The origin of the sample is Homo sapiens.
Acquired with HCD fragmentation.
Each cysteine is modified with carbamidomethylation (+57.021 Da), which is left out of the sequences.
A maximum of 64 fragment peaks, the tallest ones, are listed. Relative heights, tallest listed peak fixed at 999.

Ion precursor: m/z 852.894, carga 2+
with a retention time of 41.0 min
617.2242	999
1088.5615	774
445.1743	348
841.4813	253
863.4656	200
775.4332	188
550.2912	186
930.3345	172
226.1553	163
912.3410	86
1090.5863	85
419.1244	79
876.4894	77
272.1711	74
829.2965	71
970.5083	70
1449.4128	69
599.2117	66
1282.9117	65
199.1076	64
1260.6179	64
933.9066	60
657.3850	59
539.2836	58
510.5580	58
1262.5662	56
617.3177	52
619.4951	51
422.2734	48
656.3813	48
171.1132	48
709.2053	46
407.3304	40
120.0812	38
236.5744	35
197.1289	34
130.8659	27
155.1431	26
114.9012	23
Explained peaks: 120.0812 (immonium F), 171.1132 (a2), 197.1289 (int(PV)), 199.1076 (b2), 226.1553 (int(PK)), 419.1244 (int(MDGD)), 422.2734 (int(PKPV)), 445.1743 (b4), 539.2836 (int(PDTPK)), 550.2912 (y5), 599.2117 (b6-H2O), 617.2242 (b6), 775.4332 (y7), 829.2965 (b8), 876.4894 (y8), 912.3410 (b9-H2O), 930.3345 (b9), 1088.5615 (y10), 1260.6179 (y12)
Candidate sequences: {"PTMDGDPDTPKPVSFT": "90%"}
Molecular formula: C74H113N17O27S
Matched intensity: 72%
Cleavages seen: 6 of 15
Protein's organism: Homo sapiens
Measured neutral mass: 1703.773 Da